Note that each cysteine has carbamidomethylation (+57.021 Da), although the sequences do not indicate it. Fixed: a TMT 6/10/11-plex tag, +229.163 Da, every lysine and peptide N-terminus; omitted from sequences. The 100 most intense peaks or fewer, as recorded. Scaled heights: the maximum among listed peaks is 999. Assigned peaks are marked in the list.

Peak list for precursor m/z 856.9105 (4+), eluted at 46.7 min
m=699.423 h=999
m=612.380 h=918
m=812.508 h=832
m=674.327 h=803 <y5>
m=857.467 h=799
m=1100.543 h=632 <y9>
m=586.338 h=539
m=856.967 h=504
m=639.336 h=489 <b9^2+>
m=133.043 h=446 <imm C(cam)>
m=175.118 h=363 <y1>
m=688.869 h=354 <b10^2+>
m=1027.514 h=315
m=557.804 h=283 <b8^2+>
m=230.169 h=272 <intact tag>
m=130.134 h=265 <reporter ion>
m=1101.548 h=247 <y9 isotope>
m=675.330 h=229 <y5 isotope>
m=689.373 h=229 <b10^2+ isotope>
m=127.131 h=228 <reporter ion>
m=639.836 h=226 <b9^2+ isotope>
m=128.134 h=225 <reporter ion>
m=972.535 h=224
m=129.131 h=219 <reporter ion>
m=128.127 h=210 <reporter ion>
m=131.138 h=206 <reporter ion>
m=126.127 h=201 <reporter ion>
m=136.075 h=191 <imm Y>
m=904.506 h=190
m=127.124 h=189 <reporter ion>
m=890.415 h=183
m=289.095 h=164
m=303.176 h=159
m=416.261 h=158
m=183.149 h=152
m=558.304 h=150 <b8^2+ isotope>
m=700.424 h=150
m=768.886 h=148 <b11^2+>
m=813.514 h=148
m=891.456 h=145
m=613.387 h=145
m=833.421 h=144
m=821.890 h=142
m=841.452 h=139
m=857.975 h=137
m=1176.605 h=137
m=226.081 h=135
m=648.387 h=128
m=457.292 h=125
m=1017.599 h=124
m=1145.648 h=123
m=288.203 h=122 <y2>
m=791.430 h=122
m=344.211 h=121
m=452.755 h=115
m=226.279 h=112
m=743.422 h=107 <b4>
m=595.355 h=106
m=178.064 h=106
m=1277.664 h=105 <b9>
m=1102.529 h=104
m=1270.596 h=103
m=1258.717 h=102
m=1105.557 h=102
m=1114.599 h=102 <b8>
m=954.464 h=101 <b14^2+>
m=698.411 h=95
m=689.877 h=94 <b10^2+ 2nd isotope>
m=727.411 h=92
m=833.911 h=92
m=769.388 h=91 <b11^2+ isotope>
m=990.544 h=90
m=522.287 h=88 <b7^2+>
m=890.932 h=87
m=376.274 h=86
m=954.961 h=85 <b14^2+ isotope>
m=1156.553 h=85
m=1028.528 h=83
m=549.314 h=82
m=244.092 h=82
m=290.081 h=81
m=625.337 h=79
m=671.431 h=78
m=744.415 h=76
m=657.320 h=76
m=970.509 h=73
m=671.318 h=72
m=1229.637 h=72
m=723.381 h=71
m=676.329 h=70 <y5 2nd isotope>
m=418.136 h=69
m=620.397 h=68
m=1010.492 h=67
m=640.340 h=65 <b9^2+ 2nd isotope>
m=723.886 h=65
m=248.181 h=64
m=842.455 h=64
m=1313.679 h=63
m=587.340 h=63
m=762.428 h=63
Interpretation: RLEDQATAYVCENQACSVPITDPCELR
Estimated probability: 0.99
Other contenders: none
PTMs: only the fixed ones
Elemental formula: C139[13C]4H231N40[15N]O50S3
Theoretical neutral mass: 3423.6060 Da
Precursor mass error: +2.0 ppm
Share of listed intensity explained: 41%
Backbone bonds with an ion: 11 of 26
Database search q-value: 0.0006
Protein match: Spermatogenesis-associated protein 20 (SPATA20, Q8TB22)
Organism: Homo sapiens

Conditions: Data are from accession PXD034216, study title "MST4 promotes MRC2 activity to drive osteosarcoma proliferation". Sample: Homo sapiens. The sample: strain: SaOS-2; material: osteosarcoma cells; tmt mix: MST4 overexpression and empty vector control, three replicates each. The digestion used trypsin. Acquisition details: instrument Orbitrap Fusion, fragmentation HCD.